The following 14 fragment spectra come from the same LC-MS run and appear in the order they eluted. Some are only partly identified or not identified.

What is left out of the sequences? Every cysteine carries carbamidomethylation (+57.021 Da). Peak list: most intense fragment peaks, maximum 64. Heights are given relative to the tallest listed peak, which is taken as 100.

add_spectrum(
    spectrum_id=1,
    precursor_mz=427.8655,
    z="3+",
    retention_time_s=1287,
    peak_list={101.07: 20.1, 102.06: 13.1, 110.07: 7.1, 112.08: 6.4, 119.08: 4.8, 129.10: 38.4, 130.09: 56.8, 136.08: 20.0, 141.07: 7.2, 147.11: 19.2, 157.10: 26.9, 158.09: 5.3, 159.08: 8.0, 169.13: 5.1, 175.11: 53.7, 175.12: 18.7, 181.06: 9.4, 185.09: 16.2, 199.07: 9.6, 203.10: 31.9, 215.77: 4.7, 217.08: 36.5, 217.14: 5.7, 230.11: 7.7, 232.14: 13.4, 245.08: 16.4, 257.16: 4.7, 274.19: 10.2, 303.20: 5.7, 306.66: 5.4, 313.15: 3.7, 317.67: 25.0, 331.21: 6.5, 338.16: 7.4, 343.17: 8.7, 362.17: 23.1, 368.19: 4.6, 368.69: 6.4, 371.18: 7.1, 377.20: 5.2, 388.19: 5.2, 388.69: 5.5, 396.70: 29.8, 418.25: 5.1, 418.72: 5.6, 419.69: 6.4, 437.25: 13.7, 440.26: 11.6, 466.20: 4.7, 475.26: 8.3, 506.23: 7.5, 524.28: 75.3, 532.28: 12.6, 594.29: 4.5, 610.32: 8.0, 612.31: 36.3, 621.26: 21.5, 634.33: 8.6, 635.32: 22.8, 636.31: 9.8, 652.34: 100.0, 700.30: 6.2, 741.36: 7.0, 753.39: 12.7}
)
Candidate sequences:
- RGEYDEGGSVGR | fairly high
Cleavages seen: 9 of 11
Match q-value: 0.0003
Protein: PH domain-containing protein (Esi_0019_0156, D8LHB5)
Residues: 536-547
Assigned peaks: 175.12 = y1; 232.14 = y2; 331.21 = y3; 418.25 = y4; 475.26 = y5; 532.28 = y6; 343.17 = b3; 506.23 = b4; 621.26 = b5; 158.09 = y1-NH3; 102.06 = Imm-E; 136.08 = Imm-Y

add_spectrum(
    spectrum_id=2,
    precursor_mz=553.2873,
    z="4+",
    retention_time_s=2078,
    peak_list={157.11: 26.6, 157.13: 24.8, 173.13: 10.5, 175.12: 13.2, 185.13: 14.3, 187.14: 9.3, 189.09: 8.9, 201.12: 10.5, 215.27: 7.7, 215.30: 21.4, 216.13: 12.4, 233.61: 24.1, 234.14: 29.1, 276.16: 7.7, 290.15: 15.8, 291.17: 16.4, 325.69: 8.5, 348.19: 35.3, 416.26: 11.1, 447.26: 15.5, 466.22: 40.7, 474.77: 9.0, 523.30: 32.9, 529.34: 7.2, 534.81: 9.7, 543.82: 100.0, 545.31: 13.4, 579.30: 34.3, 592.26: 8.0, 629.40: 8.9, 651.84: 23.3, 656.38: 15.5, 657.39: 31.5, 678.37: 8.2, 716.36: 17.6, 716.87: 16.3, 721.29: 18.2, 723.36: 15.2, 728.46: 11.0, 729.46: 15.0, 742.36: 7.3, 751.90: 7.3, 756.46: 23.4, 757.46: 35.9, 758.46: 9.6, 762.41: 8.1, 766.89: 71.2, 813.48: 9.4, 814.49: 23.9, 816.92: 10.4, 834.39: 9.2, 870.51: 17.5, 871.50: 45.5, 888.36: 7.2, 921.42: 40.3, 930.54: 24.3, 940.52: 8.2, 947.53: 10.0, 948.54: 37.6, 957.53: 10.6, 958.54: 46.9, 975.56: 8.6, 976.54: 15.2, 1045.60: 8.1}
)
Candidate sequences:
- GRHDLVTETDRSNEALIQR | fairly high
Cleavages seen: 8 of 18
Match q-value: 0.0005
Protein: Inositol-1-monophosphatase (Esi_0451_0019, D7G1M5)
Residues: 38-56
Assigned peaks: 175.12 = y1; 416.26 = y3; 529.34 = y4; 651.84 = y11²⁺; 716.36 = y12²⁺; 766.89 = y13²⁺; 466.22 = b4; 233.61 = b4²⁺; 579.30 = b5; 290.15 = b5²⁺; 678.37 = b6; 157.11 = y1-H2O

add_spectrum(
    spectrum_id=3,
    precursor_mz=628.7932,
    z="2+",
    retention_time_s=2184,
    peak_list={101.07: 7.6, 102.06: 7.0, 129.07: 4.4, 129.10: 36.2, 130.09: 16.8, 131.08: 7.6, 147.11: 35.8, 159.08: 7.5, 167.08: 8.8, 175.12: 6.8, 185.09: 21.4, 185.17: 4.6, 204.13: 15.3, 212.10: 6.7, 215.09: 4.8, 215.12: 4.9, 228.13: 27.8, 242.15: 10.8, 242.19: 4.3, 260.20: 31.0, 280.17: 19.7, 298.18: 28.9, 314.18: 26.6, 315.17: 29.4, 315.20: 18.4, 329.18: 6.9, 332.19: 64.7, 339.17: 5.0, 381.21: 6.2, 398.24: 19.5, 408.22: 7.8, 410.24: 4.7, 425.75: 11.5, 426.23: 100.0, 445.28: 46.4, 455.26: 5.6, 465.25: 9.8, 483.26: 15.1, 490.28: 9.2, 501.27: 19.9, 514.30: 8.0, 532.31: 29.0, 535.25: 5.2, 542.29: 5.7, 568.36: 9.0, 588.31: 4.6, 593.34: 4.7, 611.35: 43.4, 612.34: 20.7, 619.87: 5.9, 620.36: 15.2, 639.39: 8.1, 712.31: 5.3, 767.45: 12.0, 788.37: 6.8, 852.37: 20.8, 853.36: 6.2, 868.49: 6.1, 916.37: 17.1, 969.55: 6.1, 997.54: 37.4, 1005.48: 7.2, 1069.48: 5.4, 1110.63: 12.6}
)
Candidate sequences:
- AGVIGM[Oxidation]TM[Oxidation]SMAR | low
- AGVIGM[Oxidation]TMSM[Oxidation]AR | very low
Positional isomers that this scan does not fully resolve.
Protein: 3-oxoacyl-[acyl-carrier-protein] reductase (Esi_0002_0211, D7FQ82)
Residues: 205-216
Assigned peaks for the first candidate: 175.12 = y1; 712.31 = y6; 916.37 = y8; 129.07 = b2; 228.13 = b3; 398.24 = b5; 852.37 = y8-CH4SO; 101.07 = a2
Probable second peptide in the scan: RLNIAAQTELK (2+, m/z 628.87): 147.11 = y1; 260.20 = y2; 568.36 = b5; 639.39 = b6; 767.45 = b7; 868.49 = b8; 997.54 = b9; 1110.63 = b10

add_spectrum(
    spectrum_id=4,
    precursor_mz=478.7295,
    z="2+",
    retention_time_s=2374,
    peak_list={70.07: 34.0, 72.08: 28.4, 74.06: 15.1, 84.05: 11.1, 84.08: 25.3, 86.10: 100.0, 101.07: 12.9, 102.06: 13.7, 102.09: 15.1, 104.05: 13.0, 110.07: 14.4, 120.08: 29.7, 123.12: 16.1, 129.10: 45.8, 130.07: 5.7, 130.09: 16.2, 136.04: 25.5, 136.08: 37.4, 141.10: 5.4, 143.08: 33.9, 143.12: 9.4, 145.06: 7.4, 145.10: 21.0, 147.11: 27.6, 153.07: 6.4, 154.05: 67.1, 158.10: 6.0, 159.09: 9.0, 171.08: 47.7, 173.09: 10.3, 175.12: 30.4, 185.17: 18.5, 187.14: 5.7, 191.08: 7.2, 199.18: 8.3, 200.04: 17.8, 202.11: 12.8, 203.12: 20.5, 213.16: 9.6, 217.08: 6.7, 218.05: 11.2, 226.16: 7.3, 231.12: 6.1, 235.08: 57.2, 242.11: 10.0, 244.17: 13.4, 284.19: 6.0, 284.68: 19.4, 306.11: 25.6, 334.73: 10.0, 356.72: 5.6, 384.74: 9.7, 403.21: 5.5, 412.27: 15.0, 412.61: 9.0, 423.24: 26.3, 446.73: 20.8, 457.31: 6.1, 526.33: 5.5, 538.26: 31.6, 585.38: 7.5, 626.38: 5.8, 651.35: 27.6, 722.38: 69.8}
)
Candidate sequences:
- SM[Oxidation]AIDFTR | high
Cleavages seen: 5 of 7
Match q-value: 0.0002
Protein: DUF4442 domain-containing protein (Esi_0068_0064, D7FSZ6)
Residues: 114-121
Assigned peaks: 175.12 = y1; 423.24 = y3; 538.26 = y4; 651.35 = y5; 722.38 = y6; 235.08 = b2; 306.11 = b3; 171.08 = b2-CH4SO; 242.11 = b3-CH4SO; 446.73 = precursor-CH4SO²⁺; 74.06 = Imm-T; 86.10 = Imm-L/I; 104.05 = Imm-M; 120.08 = Imm-F

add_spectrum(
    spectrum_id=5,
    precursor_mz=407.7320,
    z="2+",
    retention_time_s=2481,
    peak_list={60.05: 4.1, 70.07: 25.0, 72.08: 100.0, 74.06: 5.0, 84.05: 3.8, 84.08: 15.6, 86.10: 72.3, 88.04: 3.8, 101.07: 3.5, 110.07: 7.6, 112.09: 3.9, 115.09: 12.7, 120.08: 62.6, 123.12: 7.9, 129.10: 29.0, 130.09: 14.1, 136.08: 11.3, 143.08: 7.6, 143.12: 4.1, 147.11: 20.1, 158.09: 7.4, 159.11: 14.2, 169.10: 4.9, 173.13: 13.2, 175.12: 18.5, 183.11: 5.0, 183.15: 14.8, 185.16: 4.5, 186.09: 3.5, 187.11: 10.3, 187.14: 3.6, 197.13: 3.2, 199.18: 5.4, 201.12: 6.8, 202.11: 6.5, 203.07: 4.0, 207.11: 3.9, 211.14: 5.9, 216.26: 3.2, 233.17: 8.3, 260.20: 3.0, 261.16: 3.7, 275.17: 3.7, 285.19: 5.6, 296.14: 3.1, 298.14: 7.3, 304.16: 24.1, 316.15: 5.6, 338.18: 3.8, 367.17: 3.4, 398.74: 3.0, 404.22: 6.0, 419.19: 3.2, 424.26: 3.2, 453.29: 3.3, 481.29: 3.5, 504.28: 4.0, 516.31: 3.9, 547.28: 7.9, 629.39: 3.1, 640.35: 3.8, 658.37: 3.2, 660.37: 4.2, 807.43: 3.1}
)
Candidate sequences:
- VSGWLPR | very low
Assigned peaks: 175.12 = y1; 187.11 = b2; 640.35 = b6; 158.09 = y1-NH3; 169.10 = b2-H2O; 159.11 = a2; 60.05 = Imm-S; 70.07 = Imm-P; 72.08 = Imm-V; 86.10 = Imm-L/I; 112.09 = Imm-R-NH3
Probable second peptide in the scan: VDSIFIKDER (3+, m/z 407.89): 304.16 = y2; 419.19 = y3; 547.28 = y4; 660.37 = y5; 807.43 = y6

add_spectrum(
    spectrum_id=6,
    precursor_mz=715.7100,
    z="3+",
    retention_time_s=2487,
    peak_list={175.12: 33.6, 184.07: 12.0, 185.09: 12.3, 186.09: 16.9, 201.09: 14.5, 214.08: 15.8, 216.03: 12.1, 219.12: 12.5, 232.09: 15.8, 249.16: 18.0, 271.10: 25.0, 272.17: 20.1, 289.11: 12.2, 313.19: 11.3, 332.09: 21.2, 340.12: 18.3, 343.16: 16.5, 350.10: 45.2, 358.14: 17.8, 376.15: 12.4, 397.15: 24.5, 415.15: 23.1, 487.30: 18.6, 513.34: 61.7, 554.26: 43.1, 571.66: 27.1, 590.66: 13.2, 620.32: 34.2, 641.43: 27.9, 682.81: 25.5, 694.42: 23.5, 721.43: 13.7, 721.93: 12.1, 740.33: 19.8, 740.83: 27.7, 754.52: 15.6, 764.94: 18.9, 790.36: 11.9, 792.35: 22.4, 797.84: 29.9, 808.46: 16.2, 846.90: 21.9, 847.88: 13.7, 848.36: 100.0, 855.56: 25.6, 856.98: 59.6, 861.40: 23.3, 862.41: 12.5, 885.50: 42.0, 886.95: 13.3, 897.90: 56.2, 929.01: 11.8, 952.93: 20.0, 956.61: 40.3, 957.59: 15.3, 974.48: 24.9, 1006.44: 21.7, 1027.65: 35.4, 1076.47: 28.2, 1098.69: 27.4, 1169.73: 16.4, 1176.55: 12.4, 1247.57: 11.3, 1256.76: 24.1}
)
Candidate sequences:
- SGSGSGPSSNASAAATTIKPGLVK | high
Cleavages seen: 16 of 23
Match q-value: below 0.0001
Protein: Uncharacterized protein (Esi_0110_0042, D7FHR2)
Residues: 321-344
Assigned peaks: 513.34 = y5; 641.43 = y6; 754.52 = y7; 855.56 = y8; 956.61 = y9; 1027.65 = y10; 1098.69 = y11; 1169.73 = y12; 1256.76 = y13; 721.43 = y15²⁺; 764.94 = y16²⁺; 808.46 = y17²⁺; 856.98 = y18²⁺; 885.50 = y19²⁺; 929.01 = y20²⁺; 232.09 = b3; 289.11 = b4; 376.15 = b5; 214.08 = b3-H2O; 271.10 = b4-H2O; 358.14 = b5-H2O; 415.15 = b6-H2O

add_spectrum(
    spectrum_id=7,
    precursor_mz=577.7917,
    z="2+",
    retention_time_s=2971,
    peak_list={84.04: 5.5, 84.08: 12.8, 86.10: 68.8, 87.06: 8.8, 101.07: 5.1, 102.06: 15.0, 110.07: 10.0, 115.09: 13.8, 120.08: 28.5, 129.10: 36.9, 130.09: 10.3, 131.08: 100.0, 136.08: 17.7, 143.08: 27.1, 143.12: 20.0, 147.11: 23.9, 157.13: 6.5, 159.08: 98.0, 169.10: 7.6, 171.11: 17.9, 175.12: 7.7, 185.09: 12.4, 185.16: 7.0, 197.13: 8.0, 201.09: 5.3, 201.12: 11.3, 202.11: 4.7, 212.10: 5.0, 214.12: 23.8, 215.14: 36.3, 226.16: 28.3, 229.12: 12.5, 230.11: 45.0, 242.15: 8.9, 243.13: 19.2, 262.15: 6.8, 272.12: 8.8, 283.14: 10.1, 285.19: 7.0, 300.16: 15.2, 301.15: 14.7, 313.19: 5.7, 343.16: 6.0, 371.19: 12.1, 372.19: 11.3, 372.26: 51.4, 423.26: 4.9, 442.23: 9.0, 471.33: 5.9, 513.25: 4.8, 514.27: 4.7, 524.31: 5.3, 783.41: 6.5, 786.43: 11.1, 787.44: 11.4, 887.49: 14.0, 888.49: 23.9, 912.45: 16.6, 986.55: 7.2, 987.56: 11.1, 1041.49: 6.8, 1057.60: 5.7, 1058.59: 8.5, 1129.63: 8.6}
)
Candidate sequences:
- LEEMQTYLK | high
Cleavages seen: 6 of 8
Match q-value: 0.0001
Protein: MPN domain-containing protein (Esi_0209_0014, D7FQV6)
Residues: 268-276
Assigned peaks: 147.11 = y1; 423.26 = y3; 524.31 = y4; 783.41 = y6; 912.45 = y7; 1041.49 = y8; 243.13 = b2; 129.10 = y1-H2O; 130.09 = y1-NH3; 215.14 = a2; 84.04 = Imm-E-H2O; 84.08 = Imm-K-NH3; 86.10 = Imm-L/I; 101.07 = Imm-Q; 102.06 = Imm-E; 136.08 = Imm-Y

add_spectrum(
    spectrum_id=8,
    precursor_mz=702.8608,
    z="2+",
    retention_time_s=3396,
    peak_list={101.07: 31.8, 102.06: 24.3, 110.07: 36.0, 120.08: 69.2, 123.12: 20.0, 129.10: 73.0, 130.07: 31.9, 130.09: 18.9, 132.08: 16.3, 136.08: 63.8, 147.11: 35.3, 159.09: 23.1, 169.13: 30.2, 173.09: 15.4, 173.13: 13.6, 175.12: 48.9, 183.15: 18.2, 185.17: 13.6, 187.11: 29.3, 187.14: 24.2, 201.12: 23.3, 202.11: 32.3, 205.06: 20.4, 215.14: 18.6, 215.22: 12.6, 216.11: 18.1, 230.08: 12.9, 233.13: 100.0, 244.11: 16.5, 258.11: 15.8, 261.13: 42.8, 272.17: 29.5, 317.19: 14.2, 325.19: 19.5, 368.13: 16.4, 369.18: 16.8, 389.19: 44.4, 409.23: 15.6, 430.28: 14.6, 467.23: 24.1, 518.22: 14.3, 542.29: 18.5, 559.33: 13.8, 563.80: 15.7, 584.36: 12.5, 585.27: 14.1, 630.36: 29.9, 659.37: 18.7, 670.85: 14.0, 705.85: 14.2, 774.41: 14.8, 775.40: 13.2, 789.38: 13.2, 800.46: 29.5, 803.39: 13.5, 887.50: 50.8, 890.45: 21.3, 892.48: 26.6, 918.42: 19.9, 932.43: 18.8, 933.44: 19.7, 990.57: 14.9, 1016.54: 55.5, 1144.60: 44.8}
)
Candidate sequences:
- M[Oxidation]LQESVAAELAAR | high
Cleavages seen: 9 of 12
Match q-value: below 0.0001
Protein: ATP synthase gamma chain, chloroplastic (ATP, D8LBF0)
Residues: 315-327
Assigned peaks: 175.12 = y1; 317.19 = y3; 430.28 = y4; 559.33 = y5; 630.36 = y6; 800.46 = y8; 887.50 = y9; 1016.54 = y10; 1144.60 = y11; 261.13 = b2; 389.19 = b3; 518.22 = b4; 563.80 = y11-H2O²⁺; 325.19 = b3-CH4SO; 233.13 = a2; 101.07 = Imm-Q; 102.06 = Imm-E

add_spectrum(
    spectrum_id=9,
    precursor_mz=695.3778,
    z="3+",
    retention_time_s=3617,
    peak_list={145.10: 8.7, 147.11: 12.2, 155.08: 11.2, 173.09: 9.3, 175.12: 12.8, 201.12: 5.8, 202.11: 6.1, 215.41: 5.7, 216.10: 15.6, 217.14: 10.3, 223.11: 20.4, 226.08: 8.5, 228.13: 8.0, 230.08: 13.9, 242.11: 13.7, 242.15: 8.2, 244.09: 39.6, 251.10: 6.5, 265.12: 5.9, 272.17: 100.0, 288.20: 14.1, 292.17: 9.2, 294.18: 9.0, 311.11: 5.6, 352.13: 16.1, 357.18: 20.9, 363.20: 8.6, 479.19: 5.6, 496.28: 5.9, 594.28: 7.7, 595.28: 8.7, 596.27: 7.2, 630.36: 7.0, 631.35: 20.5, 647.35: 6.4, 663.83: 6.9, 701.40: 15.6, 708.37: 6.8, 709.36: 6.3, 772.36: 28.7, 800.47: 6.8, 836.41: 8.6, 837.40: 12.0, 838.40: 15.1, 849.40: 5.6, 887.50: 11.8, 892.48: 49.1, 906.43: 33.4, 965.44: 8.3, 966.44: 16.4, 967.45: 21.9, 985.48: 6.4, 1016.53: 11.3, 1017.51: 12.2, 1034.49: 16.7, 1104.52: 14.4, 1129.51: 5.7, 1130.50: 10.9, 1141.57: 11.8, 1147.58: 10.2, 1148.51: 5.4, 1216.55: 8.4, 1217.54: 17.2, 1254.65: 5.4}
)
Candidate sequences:
- YKAPGITVIGVNVPHEDFK | fairly high
Cleavages seen: 9 of 18
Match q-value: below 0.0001
Protein: Mitochondrial Processing Peptidase alpha subunit (MPP, D8LCU2)
Residues: 230-248
Assigned peaks: 147.11 = y1; 294.18 = y2; 772.36 = y6; 985.48 = y8; 1141.57 = y10; 1254.65 = y11; 292.17 = b2; 363.20 = b3; 630.36 = b6
Probable second peptide in the scan: NELQGSDLFDPR (2+, m/z 695.84): 175.12 = y1; 244.09 = b2; 272.17 = y2; 357.18 = b3; 647.35 = y5; 906.43 = y8; 1034.49 = y9; 1147.58 = y10; 1216.55 = b11

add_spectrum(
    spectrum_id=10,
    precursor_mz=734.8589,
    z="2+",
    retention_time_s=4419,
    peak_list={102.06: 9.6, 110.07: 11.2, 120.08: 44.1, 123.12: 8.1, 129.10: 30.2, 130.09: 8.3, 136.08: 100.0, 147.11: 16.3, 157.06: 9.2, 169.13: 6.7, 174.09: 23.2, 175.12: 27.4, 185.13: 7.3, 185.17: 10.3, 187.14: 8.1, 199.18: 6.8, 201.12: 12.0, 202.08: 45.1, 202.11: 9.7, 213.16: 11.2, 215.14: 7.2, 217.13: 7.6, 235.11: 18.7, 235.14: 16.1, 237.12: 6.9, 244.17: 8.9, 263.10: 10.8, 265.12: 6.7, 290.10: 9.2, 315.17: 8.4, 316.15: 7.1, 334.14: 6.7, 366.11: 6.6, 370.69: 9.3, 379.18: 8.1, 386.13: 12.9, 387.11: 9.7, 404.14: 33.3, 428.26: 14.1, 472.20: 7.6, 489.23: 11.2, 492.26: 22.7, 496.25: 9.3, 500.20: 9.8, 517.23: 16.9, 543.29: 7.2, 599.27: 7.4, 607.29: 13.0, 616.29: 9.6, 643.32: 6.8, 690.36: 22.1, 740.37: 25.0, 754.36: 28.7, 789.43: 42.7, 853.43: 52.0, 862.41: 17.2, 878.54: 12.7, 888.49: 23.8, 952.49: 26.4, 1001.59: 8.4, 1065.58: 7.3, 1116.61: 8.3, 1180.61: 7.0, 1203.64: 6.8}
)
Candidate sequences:
- NSSDLVVFDLGM[Oxidation]R | high
Cleavages seen: 10 of 12
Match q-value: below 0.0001
Protein: C2 domain-containing protein (Esi_0085_0013, D7G7Q5)
Residues: 181-193
Assigned peaks: 175.12 = y1; 379.18 = y3; 492.26 = y4; 607.29 = y5; 754.36 = y6; 853.43 = y7; 952.49 = y8; 1065.58 = y9; 1180.61 = y10; 202.08 = b2; 404.14 = b4; 517.23 = b5; 616.29 = b6; 428.26 = y4-CH4SO; 543.29 = y5-CH4SO; 690.36 = y6-CH4SO; 789.43 = y7-CH4SO; 888.49 = y8-CH4SO; 1001.59 = y9-CH4SO; 1116.61 = y10-CH4SO; 1203.64 = y11-CH4SO; 386.13 = b4-H2O; 387.11 = b4-NH3; 500.20 = b5-NH3; 599.27 = b6-NH3; 174.09 = a2; 489.23 = a5; 185.17 = int. LV-CO; 213.16 = int. LV; 235.11 = int. FD-CO; 263.10 = int. FD; 290.10 = int. SSD; 316.15 = int. SDL; 120.08 = Imm-F

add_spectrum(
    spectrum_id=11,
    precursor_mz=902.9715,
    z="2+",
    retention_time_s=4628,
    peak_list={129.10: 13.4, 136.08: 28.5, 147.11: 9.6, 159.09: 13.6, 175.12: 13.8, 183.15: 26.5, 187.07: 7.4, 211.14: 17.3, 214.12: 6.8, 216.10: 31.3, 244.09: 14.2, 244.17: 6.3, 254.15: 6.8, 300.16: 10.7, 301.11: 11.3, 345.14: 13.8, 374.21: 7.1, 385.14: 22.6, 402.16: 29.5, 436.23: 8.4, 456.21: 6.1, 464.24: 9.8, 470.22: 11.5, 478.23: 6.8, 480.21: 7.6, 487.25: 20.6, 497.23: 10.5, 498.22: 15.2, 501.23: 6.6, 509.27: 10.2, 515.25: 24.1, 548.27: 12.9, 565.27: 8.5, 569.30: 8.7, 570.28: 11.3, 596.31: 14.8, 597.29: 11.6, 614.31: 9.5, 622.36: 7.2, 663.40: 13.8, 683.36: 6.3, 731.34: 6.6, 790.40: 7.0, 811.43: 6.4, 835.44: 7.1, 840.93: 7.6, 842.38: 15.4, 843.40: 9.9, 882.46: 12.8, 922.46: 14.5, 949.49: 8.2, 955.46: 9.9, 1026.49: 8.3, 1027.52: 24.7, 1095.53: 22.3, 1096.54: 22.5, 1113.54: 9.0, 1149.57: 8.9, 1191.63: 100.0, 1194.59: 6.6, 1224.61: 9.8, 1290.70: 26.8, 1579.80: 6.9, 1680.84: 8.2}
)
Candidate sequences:
- TNEGIVPTLEEIQAYK | high
Cleavages seen: 8 of 15
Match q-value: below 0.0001
Protein: Myosin I, high molecular weight-Acanthamoeba sp (Esi_0290_0026, D7FVH2)
Residues: 1359-1374
Assigned peaks: 147.11 = y1; 509.27 = y4; 622.36 = y5; 1191.63 = y10; 1290.70 = y11; 216.10 = b2; 345.14 = b3; 402.16 = b4; 515.25 = b5; 614.31 = b6; 129.10 = y1-H2O; 385.14 = b4-NH3; 497.23 = b5-H2O; 498.22 = b5-NH3; 597.29 = b6-NH3; 487.25 = a5; 187.07 = int. EG; 244.09 = int. NE; 300.16 = int. EGI; 301.11 = int. NEG; 570.28 = int. PTLEE; 683.36 = int. PTLEEI; 136.08 = Imm-Y

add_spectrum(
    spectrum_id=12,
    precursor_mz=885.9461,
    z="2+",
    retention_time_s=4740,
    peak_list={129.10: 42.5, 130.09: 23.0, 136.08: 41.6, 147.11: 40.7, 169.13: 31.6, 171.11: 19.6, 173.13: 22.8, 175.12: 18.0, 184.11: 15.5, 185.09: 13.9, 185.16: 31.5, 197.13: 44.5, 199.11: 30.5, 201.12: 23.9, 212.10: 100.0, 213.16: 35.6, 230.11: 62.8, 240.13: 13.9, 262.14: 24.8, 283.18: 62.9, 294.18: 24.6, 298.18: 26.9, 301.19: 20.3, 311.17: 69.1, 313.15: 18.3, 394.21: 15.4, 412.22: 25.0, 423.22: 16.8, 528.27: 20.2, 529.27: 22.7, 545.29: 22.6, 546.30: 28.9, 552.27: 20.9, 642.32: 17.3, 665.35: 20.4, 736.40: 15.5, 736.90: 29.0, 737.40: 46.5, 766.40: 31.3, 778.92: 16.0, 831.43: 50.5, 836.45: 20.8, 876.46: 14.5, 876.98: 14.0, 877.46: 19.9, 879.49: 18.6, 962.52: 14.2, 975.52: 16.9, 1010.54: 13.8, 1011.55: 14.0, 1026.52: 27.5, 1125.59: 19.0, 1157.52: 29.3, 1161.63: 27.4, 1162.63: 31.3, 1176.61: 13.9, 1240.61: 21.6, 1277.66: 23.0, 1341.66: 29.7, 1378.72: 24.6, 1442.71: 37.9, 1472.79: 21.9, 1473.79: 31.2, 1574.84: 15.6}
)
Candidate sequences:
- AGTVTTDVM[Oxidation]LTLEEFK | high
Cleavages seen: 13 of 15
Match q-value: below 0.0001
Protein: Large ribosomal subunit protein uL1c (rpl1, D1J715)
Residues: 141-156
Assigned peaks: 147.11 = y1; 294.18 = y2; 423.22 = y3; 552.27 = y4; 665.35 = y5; 766.40 = y6; 879.49 = y7; 1026.52 = y8; 1125.59 = y9; 1240.61 = y10; 1341.66 = y11; 1442.71 = y12; 230.11 = b3; 129.10 = y1-H2O; 130.09 = y1-NH3; 962.52 = y8-CH4SO; 1176.61 = y10-CH4SO; 1277.66 = y11-CH4SO; 1378.72 = y12-CH4SO; 212.10 = b3-H2O; 311.17 = b4-H2O; 412.22 = b5-H2O

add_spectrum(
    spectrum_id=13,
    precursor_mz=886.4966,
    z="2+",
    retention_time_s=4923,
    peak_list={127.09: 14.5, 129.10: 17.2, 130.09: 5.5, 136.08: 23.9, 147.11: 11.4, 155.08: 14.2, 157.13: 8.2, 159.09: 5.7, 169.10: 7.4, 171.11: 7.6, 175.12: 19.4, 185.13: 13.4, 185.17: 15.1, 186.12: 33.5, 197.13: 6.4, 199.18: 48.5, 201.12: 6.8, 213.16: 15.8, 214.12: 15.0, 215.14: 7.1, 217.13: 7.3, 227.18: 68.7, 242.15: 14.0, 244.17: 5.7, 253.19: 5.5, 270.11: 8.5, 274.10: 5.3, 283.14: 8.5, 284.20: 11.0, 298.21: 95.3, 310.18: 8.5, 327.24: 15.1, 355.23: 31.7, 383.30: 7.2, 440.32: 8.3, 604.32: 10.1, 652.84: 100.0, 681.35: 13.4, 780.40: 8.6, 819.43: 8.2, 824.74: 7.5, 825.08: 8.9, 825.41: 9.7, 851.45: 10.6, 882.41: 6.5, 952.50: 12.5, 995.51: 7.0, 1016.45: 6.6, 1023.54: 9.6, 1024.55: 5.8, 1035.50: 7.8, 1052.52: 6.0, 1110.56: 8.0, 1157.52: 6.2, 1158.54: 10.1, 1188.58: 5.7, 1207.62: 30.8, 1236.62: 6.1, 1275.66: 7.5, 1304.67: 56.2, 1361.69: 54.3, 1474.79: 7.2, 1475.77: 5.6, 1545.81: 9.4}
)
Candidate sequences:
- IIALGPPSATGLEELYK | high
Cleavages seen: 12 of 16
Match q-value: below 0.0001
Protein: 1-phosphatidylinositol 4-kinase (Esi_0086_0041, D7G7Z0)
Residues: 211-227
Assigned peaks: 147.11 = y1; 310.18 = y2; 681.35 = y5; 851.45 = y7; 952.50 = y8; 1023.54 = y9; 1110.56 = y10; 1207.62 = y11; 604.32 = y11²⁺; 1304.67 = y12; 652.84 = y12²⁺; 1361.69 = y13; 1545.81 = y15; 227.18 = b2; 298.21 = b3; 129.10 = y1-H2O; 130.09 = y1-NH3; 199.18 = a2; 127.09 = int. GP-CO; 155.08 = int. GP; 157.13 = int. IA-CO; 171.11 = int. LG; 185.13 = int. IA; 242.15 = int. ALG; 355.23 = int. IALG; 136.08 = Imm-Y

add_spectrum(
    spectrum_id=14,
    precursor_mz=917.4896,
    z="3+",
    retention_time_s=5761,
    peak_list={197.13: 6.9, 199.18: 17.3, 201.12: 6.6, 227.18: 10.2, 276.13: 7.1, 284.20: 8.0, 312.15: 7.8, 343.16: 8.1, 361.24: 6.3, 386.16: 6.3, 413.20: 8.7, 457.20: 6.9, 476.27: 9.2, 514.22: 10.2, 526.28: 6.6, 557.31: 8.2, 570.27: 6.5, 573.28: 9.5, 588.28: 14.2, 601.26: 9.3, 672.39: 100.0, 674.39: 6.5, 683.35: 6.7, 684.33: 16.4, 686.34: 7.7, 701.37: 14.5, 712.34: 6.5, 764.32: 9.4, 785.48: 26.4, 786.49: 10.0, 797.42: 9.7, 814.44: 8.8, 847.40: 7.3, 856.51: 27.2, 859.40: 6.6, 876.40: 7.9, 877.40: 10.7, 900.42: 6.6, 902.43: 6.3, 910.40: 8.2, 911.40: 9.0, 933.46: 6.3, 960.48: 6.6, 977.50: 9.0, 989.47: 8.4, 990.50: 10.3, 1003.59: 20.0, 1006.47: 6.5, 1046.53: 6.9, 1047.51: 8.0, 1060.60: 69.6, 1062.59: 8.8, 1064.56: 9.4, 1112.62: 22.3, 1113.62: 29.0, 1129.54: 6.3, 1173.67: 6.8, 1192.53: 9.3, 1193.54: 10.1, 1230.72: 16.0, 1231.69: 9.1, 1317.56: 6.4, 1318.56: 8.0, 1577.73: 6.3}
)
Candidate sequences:
- IIGMNTAIYSPSGGSAGIGFAIPVDTLK | high
Cleavages seen: 15 of 27
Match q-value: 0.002
Protein: Serine type protease, similar to Protease Do-like 1, chloroplast (Esi_0142_0050, D7FK95)
Residues: 245-272
Assigned peaks: 361.24 = y3; 476.27 = y4; 672.39 = y6; 785.48 = y7; 856.51 = y8; 1003.59 = y9; 1060.60 = y10; 1173.67 = y11; 1230.72 = y12; 227.18 = b2; 284.20 = b3; 701.37 = b7; 814.44 = b8; 977.50 = b9; 1064.56 = b10; 1577.73 = b17; 683.35 = b7-H2O; 684.33 = b7-NH3; 797.42 = b8-NH3; 960.48 = b9-NH3; 1046.53 = b10-H2O; 1047.51 = b10-NH3; 199.18 = a2; 197.13 = int. PV; 276.13 = int. GFA; 312.15 = int. PVD; 386.16 = int. PSGGS; 413.20 = int. PVDT; 526.28 = int. PVDTL

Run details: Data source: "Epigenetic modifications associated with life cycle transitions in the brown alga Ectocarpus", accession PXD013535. This one is from Ectocarpus siliculosus. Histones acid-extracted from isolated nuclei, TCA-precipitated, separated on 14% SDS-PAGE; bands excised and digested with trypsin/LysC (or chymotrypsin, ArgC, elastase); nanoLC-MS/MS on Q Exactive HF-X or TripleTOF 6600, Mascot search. Protease used: trypsin. The mass spectrometer used was Q Exactive HF-X, with HCD as the fragmentation method.